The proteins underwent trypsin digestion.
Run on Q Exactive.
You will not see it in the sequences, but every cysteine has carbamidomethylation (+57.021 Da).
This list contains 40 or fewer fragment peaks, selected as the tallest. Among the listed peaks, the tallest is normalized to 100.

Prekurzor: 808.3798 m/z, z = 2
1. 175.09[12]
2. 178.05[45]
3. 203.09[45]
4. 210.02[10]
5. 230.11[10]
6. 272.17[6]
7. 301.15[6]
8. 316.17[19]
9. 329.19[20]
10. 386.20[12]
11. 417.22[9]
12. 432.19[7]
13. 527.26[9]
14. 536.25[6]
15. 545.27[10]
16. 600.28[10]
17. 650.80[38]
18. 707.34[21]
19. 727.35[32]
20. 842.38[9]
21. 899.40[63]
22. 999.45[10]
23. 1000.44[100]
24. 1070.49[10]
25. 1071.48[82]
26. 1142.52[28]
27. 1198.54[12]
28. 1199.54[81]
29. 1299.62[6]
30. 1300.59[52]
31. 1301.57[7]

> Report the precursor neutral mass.
The neutral mass is 1614.745 Da, from (m/z − 1.00728) × 2.

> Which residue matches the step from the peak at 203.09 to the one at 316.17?
The spacing comes out at 113.08. That corresponds to leucine or isoleucine (L/I), residue mass 113.08.

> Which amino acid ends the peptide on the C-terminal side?
R, arginine.

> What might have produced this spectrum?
{"MALTGAATGN[Deamidated]SSSHGPR": "near certain"}

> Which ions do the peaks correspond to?
y2 272.17 | y3 329.19 | y7 727.35 | y8 842.38 | y9 899.40 | y10 1000.44 | y11 1071.48 | y11^2 536.25 | y12 1142.52 | y13 1199.54 | y13^2 600.28 | y14 1300.59 | y14^2 650.80 | y15^2 707.34 | b2 203.09 | b3 316.17 | b4 417.22 | b6 545.27 | b6-18 527.26 | a2 175.09 | int TGA 230.11 | int TGAA 301.15

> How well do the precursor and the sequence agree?
With a calculated m/z of 808.3783, the error comes to +1.9 ppm.

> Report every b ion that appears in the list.
b2, b3, b4 and b6.

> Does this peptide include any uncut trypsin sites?
The peptide contains none.